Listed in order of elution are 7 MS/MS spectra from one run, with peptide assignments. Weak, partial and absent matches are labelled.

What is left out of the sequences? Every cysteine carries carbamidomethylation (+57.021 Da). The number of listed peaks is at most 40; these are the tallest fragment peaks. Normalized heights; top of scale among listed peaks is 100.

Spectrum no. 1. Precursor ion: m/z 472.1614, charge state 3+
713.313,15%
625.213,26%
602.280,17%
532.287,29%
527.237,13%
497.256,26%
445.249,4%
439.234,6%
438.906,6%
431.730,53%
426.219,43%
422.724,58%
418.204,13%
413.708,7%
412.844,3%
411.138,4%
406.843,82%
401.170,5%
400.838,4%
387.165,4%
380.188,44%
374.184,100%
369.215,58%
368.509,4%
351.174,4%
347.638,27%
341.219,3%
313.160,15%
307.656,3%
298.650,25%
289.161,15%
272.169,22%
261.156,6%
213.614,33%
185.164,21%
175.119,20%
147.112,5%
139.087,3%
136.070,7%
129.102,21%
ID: SRS[Phospho]Y[Phospho]S[Phospho]PAHNR (uncertain, 45%) / S[Phospho]RSY[Phospho]S[Phospho]PAHNR (uncertain, 45%)
These differ only in where the modification sits.
Source protein: Thyroid hormone receptor-associated protein 3 (THRAP3, Q9Y2W1)
Neutral mass: 1413.462 Da
Fragment annotation (top candidate): 426.219 -> y3; 213.614 -> y3++; 497.256 -> y4; 175.119 -> y1; 289.161 -> y2; 313.160 -> b3-H3PO4; 411.138 -> b3

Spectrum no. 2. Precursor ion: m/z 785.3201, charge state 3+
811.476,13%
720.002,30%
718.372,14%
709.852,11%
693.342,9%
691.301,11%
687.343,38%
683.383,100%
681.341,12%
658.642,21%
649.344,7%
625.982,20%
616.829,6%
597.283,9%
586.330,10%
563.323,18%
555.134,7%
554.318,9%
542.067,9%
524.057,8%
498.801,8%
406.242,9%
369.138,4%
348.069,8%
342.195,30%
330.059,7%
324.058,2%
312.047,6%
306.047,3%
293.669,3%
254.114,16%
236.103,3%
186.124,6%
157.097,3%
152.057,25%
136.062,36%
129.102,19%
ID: S[Phospho]PSDAGKS[Phospho]S[Phospho]GDEGKKPPSGIGR (uncertain, 50%) / SPS[Phospho]DAGKS[Phospho]S[Phospho]GDEGKKPPSGIGR (outside chance, 15%) / S[Phospho]PS[Phospho]DAGKSS[Phospho]GDEGKKPPSGIGR (outside chance, 10%) / S[Phospho]PS[Phospho]DAGKS[Phospho]SGDEGKKPPSGIGR (outside chance, 10%)
These differ only in where the modification sits.
Neutral mass: 2352.938 Da
Fragment annotation (top candidate): 683.383 -> y7; 342.195 -> y7++; 563.323 -> y11++; 254.114 -> b3-H3PO4; 811.476 -> y8; 586.330 -> y6; 406.242 -> y8++; 554.318 -> y11-H2O++; 498.801 -> y10++; 649.344 -> y13++; 186.124 -> int(GK); 369.138 -> b4-H3PO4; 293.669 -> y6++

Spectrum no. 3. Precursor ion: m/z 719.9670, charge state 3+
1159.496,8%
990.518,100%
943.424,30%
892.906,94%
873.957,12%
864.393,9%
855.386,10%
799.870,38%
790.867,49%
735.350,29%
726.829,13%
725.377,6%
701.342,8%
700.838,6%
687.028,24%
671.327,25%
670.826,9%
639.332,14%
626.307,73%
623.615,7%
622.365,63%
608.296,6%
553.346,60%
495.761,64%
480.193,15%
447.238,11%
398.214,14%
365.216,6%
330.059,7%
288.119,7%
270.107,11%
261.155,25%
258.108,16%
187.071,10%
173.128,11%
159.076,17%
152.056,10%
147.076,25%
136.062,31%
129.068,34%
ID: SSTGEES[Phospho]GSEHPPAVPMHNK (probable, 90%) / SSTGEESGS[Phospho]EHPPAVPMHNK (outside chance, 10%)
These differ only in where the modification sits.
Chemical formula: C85H133N26O36PS
Theoretical neutral mass: 2156.8834 Da
Error: -2.0 ppm
Explained intensity: 60%
Cleavages seen: 7 of 19
Source protein: Ribosomal RNA processing protein 1 homolog B (RRP1B, Q14684)
Neutral mass: 2156.879 Da
Termini: one end was not made by the enzyme
Fragment annotation (top candidate): 990.518 -> y9; 892.906 -> y17-H3PO4++; 626.307 -> y5; 495.761 -> y9++; 799.870 -> y15-H3PO4++; 943.424 -> y18-H3PO4++; 735.350 -> y14-H3PO4++; 261.155 -> y2; 147.076 -> a2; 159.076 -> int(TG); 258.108 -> b3-H2O; 398.214 -> y3; 447.238 -> y8++; 270.107 -> int(TGE-H2O); 187.071 -> int(GE); 864.393 -> y16-H3PO4++; 701.342 -> y13++ 13C; 288.119 -> int(TGE); 365.216 -> int(PPAV); 700.838 -> y13++; 725.377 -> y6

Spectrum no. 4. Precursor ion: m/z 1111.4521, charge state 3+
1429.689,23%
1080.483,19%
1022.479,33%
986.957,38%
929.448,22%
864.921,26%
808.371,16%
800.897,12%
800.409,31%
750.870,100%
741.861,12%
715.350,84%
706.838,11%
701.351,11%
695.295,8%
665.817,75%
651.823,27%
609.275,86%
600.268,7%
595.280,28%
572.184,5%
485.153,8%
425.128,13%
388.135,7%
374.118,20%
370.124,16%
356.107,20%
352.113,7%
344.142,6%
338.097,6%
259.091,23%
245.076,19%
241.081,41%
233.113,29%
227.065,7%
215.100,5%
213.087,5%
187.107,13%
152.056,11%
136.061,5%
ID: CGSGPVHISGQHLVAVEEDAES[Phospho]EDEEEEDV (probable, 90%)
Chemical formula: C132H203N36O61PS
Theoretical neutral mass: 3331.3348 Da
Error: -0.1 ppm
Explained intensity: 84%
Cleavages seen: 13 of 29
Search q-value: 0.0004
Source protein: Nucleophosmin (NPM1, P06748)
Neutral mass: 3331.334 Da
Termini: one end was not made by the enzyme
Fragment annotation: 750.870 -> b15++; 609.275 -> b12++; 715.350 -> b14++; 665.817 -> b13++; 241.081 -> int(EE-H2O); 986.957 -> b19++; 1022.479 -> b20++; 800.409 -> b16++; 233.113 -> y2; 864.921 -> b17++; 1429.689 -> b14; 259.091 -> int(EE); 929.448 -> b18++; 356.107 -> int(EED-H2O); 374.118 -> int(EED); 1080.483 -> b11; 245.076 -> int(ED); 808.371 -> b8; 370.124 -> int(EEE-H2O); 741.861 -> b15-H2O++; 706.838 -> b14-NH3++; 695.295 -> b7; 388.135 -> int(EEE); 600.268 -> b12-H2O++; 227.065 -> int(ED-H2O); 344.142 -> y3-H2O; 215.100 -> y2-H2O

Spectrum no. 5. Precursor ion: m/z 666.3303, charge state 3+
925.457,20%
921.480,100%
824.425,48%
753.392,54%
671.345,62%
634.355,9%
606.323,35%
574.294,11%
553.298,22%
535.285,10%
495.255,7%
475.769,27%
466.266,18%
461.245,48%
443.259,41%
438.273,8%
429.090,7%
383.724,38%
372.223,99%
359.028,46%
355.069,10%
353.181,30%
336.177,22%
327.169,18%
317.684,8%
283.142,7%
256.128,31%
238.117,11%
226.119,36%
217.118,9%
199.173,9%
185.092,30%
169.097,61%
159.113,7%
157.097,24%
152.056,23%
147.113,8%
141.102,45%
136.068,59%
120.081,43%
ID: PSPAISVS[Phospho]VSAPAFYAPQK (favoured, 75%) / PSPAISVSVS[Phospho]APAFYAPQK (outside chance, 20%)
These differ only in where the modification sits.
Source protein: Zyxin (ZYX, Q15942)
Neutral mass: 1995.969 Da
Fragment annotation (top candidate): 921.480 -> y8; 372.223 -> y3; 169.097 -> int(PA); 753.392 -> y6; 824.425 -> y7; 461.245 -> y8++; 141.102 -> int(PA-CO); 120.081 -> imm F; 443.259 -> y4; 226.119 -> int(PQ); 606.323 -> y5; 256.128 -> int(SPA); 353.181 -> b4; 185.092 -> b2; 157.097 -> a2; 553.298 -> b6; 466.266 -> b5; 238.117 -> int(SPA-H2O); 535.285 -> b6-H2O; 634.355 -> b7-H2O; 438.273 -> a5; 147.113 -> y1

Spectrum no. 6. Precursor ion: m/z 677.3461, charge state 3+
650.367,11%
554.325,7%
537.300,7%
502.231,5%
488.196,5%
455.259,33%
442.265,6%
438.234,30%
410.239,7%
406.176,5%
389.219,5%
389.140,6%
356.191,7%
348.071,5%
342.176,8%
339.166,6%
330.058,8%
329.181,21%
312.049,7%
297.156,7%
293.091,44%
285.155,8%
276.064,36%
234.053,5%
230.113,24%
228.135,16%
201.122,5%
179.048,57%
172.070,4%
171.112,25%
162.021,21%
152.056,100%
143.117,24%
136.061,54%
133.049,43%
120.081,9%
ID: AVGNIVTGDDIQTQVILNC (probable, 90%)
Chemical formula: C85H144N24O31S
Theoretical neutral mass: 2029.0150 Da
Error: +0.7 ppm
Explained intensity: 55%
Cleavages seen: 8 of 18
Neutral mass: 2029.016 Da
Termini: one end was not made by the enzyme
Fragment annotation: 179.048 -> y1; 293.091 -> y2; 276.064 -> y2-NH3; 455.259 -> b5; 438.234 -> b5-NH3; 171.112 -> b2; 230.113 -> int(QT); 143.117 -> a2; 329.181 -> int(TQV); 228.135 -> b3; 342.176 -> b4; 285.155 -> int(GNI); 554.325 -> b6; 537.300 -> b6-NH3; 442.265 -> int(TQVI); 406.176 -> y3; 502.231 -> y4-NH3; 201.122 -> int(VT); 172.070 -> int(GN)

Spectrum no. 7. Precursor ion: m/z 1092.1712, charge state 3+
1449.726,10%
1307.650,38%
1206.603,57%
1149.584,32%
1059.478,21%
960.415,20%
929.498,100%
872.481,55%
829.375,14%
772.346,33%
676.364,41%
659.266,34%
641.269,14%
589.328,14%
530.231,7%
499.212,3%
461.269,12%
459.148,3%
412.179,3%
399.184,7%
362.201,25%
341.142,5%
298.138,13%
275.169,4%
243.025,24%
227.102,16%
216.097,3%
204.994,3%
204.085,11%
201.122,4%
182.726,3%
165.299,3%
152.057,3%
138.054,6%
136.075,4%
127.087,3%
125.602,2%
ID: SLS[Phospho]EMEIGMVVGGPEASAAATGGYGPVSGAVSGAK (favoured, 80%) / S[Phospho]LSEMEIGMVVGGPEASAAATGGYGPVSGAVSGAK (outside chance, 20%)
These differ only in where the modification sits.
Source protein: Serum response factor (SRF, P11831)
Neutral mass: 3273.492 Da
Fragment annotation (top candidate): 929.498 -> y11; 1206.603 -> y14; 872.481 -> y10; 676.364 -> y8; 1307.650 -> y15; 659.266 -> b6-H3PO4; 772.346 -> b7-H3PO4; 1149.584 -> y13; 362.201 -> y4; 1059.478 -> b10-H3PO4; 960.415 -> b9-H3PO4; 227.102 -> int(PE); 829.375 -> b8-H3PO4; 589.328 -> y7; 298.138 -> int(PEA); 461.269 -> y5; 1449.726 -> y17; 399.184 -> b4-H3PO4; 341.142 -> int(GGPE); 136.075 -> imm Y; 201.122 -> b2; 275.169 -> y3; 216.097 -> int(TGG)

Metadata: The biological material was derived from Homo sapiens. Recorded for this sample: material: cancer cell line. Cleavage enzyme: trypsin. Instrument | Q Exactive Plus.